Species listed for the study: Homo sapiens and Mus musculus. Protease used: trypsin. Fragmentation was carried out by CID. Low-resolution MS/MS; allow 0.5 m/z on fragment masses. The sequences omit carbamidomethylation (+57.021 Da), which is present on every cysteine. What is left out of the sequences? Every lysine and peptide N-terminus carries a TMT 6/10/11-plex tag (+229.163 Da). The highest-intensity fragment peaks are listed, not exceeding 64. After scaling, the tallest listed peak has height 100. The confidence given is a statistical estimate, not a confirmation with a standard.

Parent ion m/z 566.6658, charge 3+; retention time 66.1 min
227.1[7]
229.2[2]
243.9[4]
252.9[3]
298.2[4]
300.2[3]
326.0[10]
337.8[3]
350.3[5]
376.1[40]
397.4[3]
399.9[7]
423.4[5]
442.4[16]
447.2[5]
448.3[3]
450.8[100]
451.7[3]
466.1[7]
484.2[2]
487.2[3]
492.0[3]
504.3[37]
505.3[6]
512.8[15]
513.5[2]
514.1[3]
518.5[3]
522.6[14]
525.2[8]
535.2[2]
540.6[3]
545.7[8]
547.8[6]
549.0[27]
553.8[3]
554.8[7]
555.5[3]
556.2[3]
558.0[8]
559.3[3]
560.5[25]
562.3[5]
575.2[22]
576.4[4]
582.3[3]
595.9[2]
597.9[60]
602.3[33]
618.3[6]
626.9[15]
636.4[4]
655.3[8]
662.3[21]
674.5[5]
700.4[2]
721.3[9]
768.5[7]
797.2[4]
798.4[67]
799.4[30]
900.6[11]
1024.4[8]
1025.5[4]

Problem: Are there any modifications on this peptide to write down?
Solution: Negative.

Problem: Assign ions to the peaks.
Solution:
* 376.1 = y_1 +K
* 504.3 = y_2 +Q
* 575.2 = y_3 +A
* 674.5 = y_4 +V
* 900.6 = y_6 +PE
* 450.8 = y_6^2+
* 549.0 = y_8^2+ +PV
* 602.3 = b_4
* 798.4 = b_6 +PV
* 1024.4 = b_8 +PE
* 512.8 = b_8^2+
* 597.9 = b_10^2+ +VA
* 662.3 = b_11^2+ +Q
* 487.2 = y_2-17
* 560.5 = precursor-18^3+
* 505.3 = y_2 iso1
* 799.4 = b_6 iso1
* 1025.5 = b_8 iso1

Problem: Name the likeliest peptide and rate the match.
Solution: SDAVPVPEVAQK (prob. 99%)

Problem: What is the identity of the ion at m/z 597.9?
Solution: m/z 597.9 is due to b_10^2+, that is, the first 10 residues (SDAVPVPEVA), charge 2+.

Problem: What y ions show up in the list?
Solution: y1, y2, y3, y4, y6 and y8.

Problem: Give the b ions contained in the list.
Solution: b4, b6, b8, b10 and b11.